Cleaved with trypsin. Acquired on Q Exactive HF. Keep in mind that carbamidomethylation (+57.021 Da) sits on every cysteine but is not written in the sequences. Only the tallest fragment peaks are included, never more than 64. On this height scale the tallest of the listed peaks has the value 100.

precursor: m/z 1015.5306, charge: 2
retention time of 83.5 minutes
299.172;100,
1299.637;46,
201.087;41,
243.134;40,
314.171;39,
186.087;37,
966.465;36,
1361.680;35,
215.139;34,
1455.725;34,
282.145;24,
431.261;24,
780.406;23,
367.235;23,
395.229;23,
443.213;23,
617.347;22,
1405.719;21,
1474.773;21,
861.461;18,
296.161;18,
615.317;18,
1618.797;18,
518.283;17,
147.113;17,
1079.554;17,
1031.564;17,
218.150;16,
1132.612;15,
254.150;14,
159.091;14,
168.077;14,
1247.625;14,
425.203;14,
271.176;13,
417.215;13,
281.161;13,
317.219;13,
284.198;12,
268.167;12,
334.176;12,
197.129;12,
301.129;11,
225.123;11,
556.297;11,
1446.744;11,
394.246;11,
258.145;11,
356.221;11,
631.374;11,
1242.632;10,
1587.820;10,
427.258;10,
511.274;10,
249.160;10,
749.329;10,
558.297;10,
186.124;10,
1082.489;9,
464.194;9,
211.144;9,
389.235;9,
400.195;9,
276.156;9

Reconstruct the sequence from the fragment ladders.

A precursor at m/z 1015.5306 with charge 2+ means a neutral mass of 2029.047 Da.

Starting from water plus a proton (19.018), the y series reads from the C-terminus:
y1 147.113: +128.095 = K
y2 276.156: +129.043 = E
y3 389.235: +113.079 = L/I
y4 518.283: +129.048 = E
y5 631.374: +113.091 = L/I
y7 861.461: +230.087 = perhaps E + T (order unknown)
y9 1031.564: +170.103 = perhaps A + V, or G + L/I (order unknown)
y10 1132.612: +101.048 = T
y11 1247.625: +115.013 = D
y12 1361.680: +114.055 = N
y13 1474.773: +113.093 = L/I
Beyond the last y ion, up to the whole peptide (MH+): 555.28 = a gap, left open

From a start of one proton (1.007), the b ions read from the N-terminal end:
b2 243.134: +242.127 = perhaps E + L/I, or K + N (order unknown)
b3 314.171: +71.037 = A
b4 443.213: +129.042 = E
b5 556.297: +113.084 = L/I

What the steps support is [gap 242.127]AELLNDT[gap 170.103][gap 230.087]LELEK; they leave the rest open. I and L are not distinguished.

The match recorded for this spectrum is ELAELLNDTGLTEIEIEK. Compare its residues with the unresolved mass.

242.127 = EL (calculated 242.127)
170.103 = GL (calculated 170.106)
230.087 = TE (calculated 230.090)
Calculated mass 2029.047 Da; observed 2029.047 Da.

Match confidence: confident
Fragment assignments: [(243.134, "b2"), (314.171, "b3"), (1361.680, "y12"), (215.139, "a2"), (443.213, "b4"), (1474.773, "y13"), (861.461, "y7"), (296.161, "b3-H2O"), (615.317, "y11-H2O 2+"), (518.283, "y4"), (147.113, "y1"), (1031.564, "y9"), (1132.612, "y10"), (1247.625, "y11"), (425.203, "b4-H2O"), (225.123, "b2-H2O"), (556.297, "b5"), (258.145, "y2-H2O"), (356.221, "internal ELL"), (631.374, "y5"), (427.258, "internal LAEL"), (558.297, "y10-NH3 2+"), (389.235, "y3"), (276.156, "y2")]